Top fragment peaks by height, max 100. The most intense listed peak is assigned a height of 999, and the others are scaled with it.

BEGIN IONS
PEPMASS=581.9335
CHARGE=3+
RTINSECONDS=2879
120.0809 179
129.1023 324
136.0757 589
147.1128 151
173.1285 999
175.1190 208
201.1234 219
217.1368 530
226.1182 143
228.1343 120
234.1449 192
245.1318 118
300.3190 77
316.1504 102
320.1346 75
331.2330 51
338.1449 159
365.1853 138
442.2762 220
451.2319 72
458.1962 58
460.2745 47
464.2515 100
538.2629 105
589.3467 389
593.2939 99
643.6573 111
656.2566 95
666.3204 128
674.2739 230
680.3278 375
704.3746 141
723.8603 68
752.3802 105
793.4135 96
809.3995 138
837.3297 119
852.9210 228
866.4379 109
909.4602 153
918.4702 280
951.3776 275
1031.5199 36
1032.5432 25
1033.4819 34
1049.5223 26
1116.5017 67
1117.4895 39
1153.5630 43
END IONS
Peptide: GREDESYNISEVMSK
P(correct): 0.99
Modifications: none
Bonds covered: 10 of 14
Protein match: Lymphocyte-specific helicase (Hells, Q60848)
Measured neutral mass: 1742.779 Da
Residues the ladder does not order: G1-D4, E5-S6
What each peak is: 129.1023: y1-H2O+ | 136.0757: immonium Y | 147.1128: y1+ | 234.1449: y2+ | 316.1504: int. SEV | 365.1853: y3+ | 458.1962: b4+ | 464.2515: y4+ | 593.2939: y5+ | 656.2566: b6-H2O+ | 674.2739: b6+ | 680.3278: y6+ | 793.4135: y7+ | 837.3297: b7+ | 951.3776: b8+

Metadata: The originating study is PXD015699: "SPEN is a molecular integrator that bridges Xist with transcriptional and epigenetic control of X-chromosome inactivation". Sample source (organism): Mus musculus. Experimental condition: material: nuclear extract; extract: GFP-trap immunoprecipitate. Protease: trypsin. Mass spectrometer Q Exactive HF-X, fragmentation HCD.